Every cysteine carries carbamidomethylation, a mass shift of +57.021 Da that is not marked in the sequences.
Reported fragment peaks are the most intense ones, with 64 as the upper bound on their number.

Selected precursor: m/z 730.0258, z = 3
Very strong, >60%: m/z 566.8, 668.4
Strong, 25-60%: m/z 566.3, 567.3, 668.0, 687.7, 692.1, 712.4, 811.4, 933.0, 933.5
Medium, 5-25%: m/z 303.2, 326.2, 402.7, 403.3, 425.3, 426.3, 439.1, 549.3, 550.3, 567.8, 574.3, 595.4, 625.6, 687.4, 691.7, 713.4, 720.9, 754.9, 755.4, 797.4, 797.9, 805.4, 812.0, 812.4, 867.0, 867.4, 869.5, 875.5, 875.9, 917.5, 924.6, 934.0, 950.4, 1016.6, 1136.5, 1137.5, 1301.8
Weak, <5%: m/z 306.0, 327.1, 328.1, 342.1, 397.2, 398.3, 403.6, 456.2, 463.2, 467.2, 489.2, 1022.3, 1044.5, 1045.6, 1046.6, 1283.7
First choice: DAHDQIAAQADKLTDYERK
Probability: 99%
Modified residues: none | Chemical formula: C92H146N28O34 | Theoretical neutral mass: 2187.0556 Da | Mass error: -0.0 ppm | Matched intensity: 35% | Bond coverage: 12 of 18 | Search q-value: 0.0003 | Source protein: Phage shock protein A (BAE27_15625, A0A1E7YIJ3) | Location: 106-124 | Organism: Acidithiobacillus caldus | Measured neutral mass: 2187.056 Da
Peaks accounted for: 668.4 = y(17)^3, 567.3 = b(5), 933.0 = y(16)^2, 692.1 = y(18)^3, 811.4 = y(6), 595.4 = y(4), 549.3 = b(5)-H2O, 805.4 = b(8)-NH3, 797.4 = b(15)^2, 875.5 = y(15)^2, 754.9 = y(13)^2, 924.6 = y(7), 1136.5 = b(11), 439.1 = b(4), 950.4 = b(9), 303.2 = y(2), 1137.5 = b(11) M+1, 306.0 = b(3)-H2O

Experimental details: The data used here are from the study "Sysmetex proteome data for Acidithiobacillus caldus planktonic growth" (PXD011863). Sample organism: Acidithiobacillus caldus. Sample conditions: material: planktonic cells. The peptides result from digestion with trypsin. Data were collected on LTQ Orbitrap Elite. Fragment tolerance: 0.5 m/z.